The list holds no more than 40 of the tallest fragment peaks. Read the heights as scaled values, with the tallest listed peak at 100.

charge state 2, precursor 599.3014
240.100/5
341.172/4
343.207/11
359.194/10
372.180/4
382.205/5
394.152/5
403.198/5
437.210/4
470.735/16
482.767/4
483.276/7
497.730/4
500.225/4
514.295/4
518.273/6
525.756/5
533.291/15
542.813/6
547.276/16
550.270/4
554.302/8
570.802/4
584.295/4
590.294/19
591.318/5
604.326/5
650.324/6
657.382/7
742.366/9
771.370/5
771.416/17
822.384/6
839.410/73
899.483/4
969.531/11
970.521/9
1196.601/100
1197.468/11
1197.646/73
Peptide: GSITPGHPEFR (99%)
Elemental formula: C53H80N16O16 | Error: -4.6 ppm | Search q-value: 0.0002 | Protein's organism: Akkermansia muciniphila
Matched peaks: 839.41 -> y7; 590.29 -> precursor-H2O++; 470.74 -> y8++; 359.19 -> b4; 742.37 -> y6; 518.27 -> y9-H2O++; 650.32 -> b7; 822.38 -> y7-NH3; 570.80 -> y10++

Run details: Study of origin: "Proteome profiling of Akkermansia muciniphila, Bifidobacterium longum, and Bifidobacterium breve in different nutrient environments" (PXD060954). The specimen is from Akkermansia muciniphila ATCC BAA-835. Digestion of the proteins employed trypsin. MS instrument: timsTOF Pro.